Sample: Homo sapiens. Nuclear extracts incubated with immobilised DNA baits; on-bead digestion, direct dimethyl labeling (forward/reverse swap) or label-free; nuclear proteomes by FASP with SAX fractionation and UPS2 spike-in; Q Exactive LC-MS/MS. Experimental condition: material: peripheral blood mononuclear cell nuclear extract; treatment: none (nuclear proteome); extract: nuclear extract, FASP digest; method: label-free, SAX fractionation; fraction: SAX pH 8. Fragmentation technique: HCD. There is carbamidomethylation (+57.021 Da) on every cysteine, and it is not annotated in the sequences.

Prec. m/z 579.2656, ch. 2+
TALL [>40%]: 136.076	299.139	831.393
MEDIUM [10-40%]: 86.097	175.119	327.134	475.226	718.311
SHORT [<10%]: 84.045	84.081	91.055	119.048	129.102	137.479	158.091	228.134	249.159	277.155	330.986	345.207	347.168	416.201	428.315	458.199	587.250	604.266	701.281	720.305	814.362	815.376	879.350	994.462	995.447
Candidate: YYLNEQGDR
Reliability: secure
Mods: none
Calculated mass: 1156.5149 Da
Backbone bonds with an ion: 7 of 8
Protein match: H/ACA ribonucleoprotein complex subunit 3 (NOP10, Q9NPE3)
Organism: Homo sapiens
Neutral mass: 1156.517 Da
Residues whose order the peaks leave open: G7-D8
Annotation: y1 175.119, y3 347.168, y4 475.226, y5 604.266, y6 718.311, y7 831.393, y7^2+ 416.201, y8 994.462, b2 327.134, y1-NH3 158.091, y4-NH3 458.199, y6-NH3 701.281, y7-NH3 814.362, a2 299.139, LN internal 228.134, YL-CO internal 249.159, YL internal 277.155, imm E-H2O 84.045, imm L/I 86.097, imm Y 136.076